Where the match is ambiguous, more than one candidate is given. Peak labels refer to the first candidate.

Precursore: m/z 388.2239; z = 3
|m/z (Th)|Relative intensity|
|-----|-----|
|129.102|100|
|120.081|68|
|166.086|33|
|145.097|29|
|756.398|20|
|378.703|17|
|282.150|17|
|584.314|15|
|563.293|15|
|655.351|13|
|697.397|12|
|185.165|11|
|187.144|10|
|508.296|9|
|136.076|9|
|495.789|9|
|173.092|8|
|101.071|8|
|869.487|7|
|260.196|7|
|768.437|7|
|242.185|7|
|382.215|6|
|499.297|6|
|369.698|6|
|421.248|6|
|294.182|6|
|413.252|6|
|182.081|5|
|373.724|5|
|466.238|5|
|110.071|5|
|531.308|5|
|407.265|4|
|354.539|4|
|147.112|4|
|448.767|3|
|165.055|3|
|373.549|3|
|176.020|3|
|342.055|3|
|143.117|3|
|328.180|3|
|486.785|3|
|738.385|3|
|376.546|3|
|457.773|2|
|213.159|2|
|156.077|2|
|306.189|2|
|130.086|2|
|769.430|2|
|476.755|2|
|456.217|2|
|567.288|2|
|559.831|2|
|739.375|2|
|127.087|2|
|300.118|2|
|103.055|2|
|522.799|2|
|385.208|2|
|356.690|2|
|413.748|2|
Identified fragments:
y(1)+ +F	166.086
y(2)+ +K	294.182
y(3)+ +I	407.265
y(8)++	495.789
y(9)++ +A	531.308
y(9)+++	354.539
b(2)+ +TA	173.092
b(7)+	756.398
b(7)++	378.703
b(8)+ +I	869.487
b(9)++ +K	499.297
y(8)-H2O++	486.785
y(9)-NH3++	522.799
b(7)-H2O+	738.385
b(7)-NH3+	739.375
b(7)-H2O++	369.698
a(2)+	145.097
internal IK	242.185
internal PSD	300.118
internal RPSD	456.217
imm F	120.081
Proposed peptides:
#1 TAKRPSDIKF: 99%
Mods: none
Chemical formula: C52H87N15O15
Precursor error: -0.6 ppm
Matched intensity: 42%
Backbone bonds with an ion: 5 of 9
Protein match: Phenylalanine--tRNA ligase beta subunit (FARSB, Q9NSD9)
Protein's organism: Homo sapiens
Observed mass: 1161.650 Da
Residues whose order the peaks leave open: K3-D7

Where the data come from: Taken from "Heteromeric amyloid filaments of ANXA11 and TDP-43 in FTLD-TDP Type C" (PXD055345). Species sampled: Homo sapiens. Conditions of this sample: material: prefrontal cortex, sarkosyl-insoluble filament extract; clinical group: FTLD-TDP type C; extract: sarkosyl-insoluble, chymotrypsin digest; fraction: 3. Digestion enzyme: chymotrypsin. How were the spectra acquired? On Q Exactive Plus, using HCD.